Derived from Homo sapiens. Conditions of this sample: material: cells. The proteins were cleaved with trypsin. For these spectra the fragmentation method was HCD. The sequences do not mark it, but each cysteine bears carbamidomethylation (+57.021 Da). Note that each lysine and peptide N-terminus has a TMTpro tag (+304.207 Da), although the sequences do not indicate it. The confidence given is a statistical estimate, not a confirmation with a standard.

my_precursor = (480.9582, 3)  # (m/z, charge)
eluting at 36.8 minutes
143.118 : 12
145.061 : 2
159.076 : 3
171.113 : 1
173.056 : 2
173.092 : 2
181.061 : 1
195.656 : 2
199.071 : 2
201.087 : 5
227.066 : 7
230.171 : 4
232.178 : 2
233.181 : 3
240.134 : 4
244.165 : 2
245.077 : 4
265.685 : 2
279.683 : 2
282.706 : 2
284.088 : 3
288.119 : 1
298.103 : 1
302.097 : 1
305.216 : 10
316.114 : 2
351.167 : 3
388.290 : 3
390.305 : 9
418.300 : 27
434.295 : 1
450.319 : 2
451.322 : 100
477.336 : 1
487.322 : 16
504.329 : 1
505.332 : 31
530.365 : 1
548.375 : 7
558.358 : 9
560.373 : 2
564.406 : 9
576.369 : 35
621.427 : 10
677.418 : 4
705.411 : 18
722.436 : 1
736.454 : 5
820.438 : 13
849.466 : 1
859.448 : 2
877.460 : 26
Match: ISAEDGLK (confident, 99%)
Modifications: only the fixed ones
Precursor error: +3.2 ppm
Bonds covered: 7 of 7
Precursor neutral mass: 1439.853 Da
Order taken from the database: none
Matched peaks: 143.118 (GL-CO internal), 145.061 (DG-CO internal), 159.076 (SA internal), 171.113 (GL internal), 173.056 (DG internal), 173.092 (AE-CO internal), 201.087 (AE internal), 227.066 (ED-H2O internal), 245.077 (ED internal), 282.706 (y2++), 284.088 (EDG-H2O internal), 288.119 (SAE internal), 298.103 (AED-H2O internal), 302.097 (EDG internal), 305.216 (intact tag), 316.114 (AED internal), 390.305 (a1), 418.300 (b1), 434.295 (y1-NH3), 451.322 (y1), 477.336 (a2), 487.322 (b2-H2O), 505.332 (b2), 548.375 (a3), 558.358 (b3-H2O), 564.406 (y2), 576.369 (b3), 621.427 (y3), 677.418 (a4), 705.411 (b4), 736.454 (y4), 820.438 (b5), 849.466 (a6), 859.448 (b6-H2O), 877.460 (b6)